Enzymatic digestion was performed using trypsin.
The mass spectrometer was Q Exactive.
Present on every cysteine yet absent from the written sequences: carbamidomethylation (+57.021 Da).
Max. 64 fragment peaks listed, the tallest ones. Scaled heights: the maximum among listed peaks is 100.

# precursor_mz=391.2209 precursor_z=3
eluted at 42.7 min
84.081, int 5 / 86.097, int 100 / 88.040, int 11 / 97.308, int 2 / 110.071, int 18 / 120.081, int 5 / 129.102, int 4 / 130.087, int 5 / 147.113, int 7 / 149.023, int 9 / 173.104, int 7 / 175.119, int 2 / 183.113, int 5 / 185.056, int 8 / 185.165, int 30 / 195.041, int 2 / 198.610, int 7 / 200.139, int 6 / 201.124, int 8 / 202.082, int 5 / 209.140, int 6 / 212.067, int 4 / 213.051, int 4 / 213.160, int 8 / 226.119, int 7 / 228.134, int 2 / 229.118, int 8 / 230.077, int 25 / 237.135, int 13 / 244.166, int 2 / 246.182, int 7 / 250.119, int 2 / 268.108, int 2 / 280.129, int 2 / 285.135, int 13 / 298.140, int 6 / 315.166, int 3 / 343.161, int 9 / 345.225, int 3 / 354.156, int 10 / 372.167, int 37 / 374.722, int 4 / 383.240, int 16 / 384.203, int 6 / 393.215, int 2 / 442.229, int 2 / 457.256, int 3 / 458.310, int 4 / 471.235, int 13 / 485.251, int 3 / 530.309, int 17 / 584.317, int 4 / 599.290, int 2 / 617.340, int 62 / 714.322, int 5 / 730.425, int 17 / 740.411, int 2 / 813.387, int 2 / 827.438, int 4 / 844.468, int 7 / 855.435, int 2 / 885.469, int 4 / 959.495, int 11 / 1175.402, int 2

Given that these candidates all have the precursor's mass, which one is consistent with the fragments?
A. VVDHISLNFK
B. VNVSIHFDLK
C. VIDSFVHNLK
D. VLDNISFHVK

Option: D; peptide: VLDNISFHVK. Matched b and y ions per candidate: 2 for A, 1 for B, 4 for C and 10 for D.

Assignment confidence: almost certain
What each peak is: 86.097 [imm L/I], 617.340 [y5], 372.167 [internal-SFH], 185.165 [a2], 230.077 [internal-DN], 110.071 [imm H], 730.425 [y6], 530.309 [y4], 383.240 [y3], 285.135 [internal-FH], 237.135 [internal-HV], 471.235 [internal-SFHV], 88.040 [imm D], 959.495 [y8], 354.156 [internal-SFH-H2O], 343.161 [internal-LDN], 201.124 [internal-IS], 229.118 [internal-LD], 213.160 [b2], 844.468 [y7], 246.182 [y2], 147.113 [y1], 200.139 [internal-NI-CO], 209.140 [internal-HV-CO], 384.203 [internal-FHV], 84.081 [imm K-NH3], 130.087 [y1-NH3], 120.081 [imm F], 183.113 [internal-IS-H2O], 202.082 [internal-DN-CO], 827.438 [y7-NH3], 129.102 [y1-H2O], 485.251 [internal-ISFH], 315.166 [internal-NIS], 228.134 [internal-NI], 442.229 [b4]